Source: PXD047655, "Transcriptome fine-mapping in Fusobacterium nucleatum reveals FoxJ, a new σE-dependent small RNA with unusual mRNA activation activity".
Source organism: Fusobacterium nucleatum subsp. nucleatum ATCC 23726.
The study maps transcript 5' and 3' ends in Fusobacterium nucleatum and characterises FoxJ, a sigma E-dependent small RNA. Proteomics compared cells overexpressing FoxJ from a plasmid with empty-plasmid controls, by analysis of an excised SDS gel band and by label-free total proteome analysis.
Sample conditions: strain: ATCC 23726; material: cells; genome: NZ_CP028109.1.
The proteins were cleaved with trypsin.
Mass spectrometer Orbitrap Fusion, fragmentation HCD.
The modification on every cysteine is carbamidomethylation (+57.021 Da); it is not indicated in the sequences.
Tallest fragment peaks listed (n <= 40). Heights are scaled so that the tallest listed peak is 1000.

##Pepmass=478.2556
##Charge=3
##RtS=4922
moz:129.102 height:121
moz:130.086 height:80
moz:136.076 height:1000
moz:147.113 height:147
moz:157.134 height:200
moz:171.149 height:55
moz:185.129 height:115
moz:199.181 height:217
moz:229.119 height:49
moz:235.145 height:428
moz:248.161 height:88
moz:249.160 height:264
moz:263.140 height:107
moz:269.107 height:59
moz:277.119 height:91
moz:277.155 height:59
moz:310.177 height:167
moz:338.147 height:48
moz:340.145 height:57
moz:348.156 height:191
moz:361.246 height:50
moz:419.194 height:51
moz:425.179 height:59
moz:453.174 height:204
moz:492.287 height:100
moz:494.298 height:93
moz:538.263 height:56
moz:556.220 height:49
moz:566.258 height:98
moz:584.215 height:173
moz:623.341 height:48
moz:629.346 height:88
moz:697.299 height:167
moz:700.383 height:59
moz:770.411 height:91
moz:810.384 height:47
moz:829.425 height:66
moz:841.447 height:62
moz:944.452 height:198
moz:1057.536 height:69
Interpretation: VYIIDEAHMLTK - 99%
Chemical formula: C65H105N15O19S
Error: +1.2 ppm
Bonds covered: 10 of 11
Source protein: DNA polymerase III subunit gamma/tau (dnaX, D5RCU7)
Position in protein: 122-133
Precursor neutral mass: 1431.745 Da
Peak assignments: 129.102 = y1-H2O, 130.086 = y1-NH3, 136.076 = imm. Y, 147.113 = y1, 229.119 = internal ID, 235.145 = a2, 248.161 = y2, 249.160 = internal YI-CO, 263.140 = b2, 269.107 = internal HM, 277.155 = internal YI, 338.147 = internal EAH, 340.145 = internal AHM, 361.246 = y3, 453.174 = internal DEAH, 492.287 = y4, 629.346 = y5, 700.383 = y6, 829.425 = y7, 944.452 = y8, 1057.536 = y9
Probably co-isolated: LAFEALYK (2+), giving 185.129 = b2, 310.177 = y2, 494.298 = y4, 623.341 = y5, 770.411 = y6, 841.447 = y7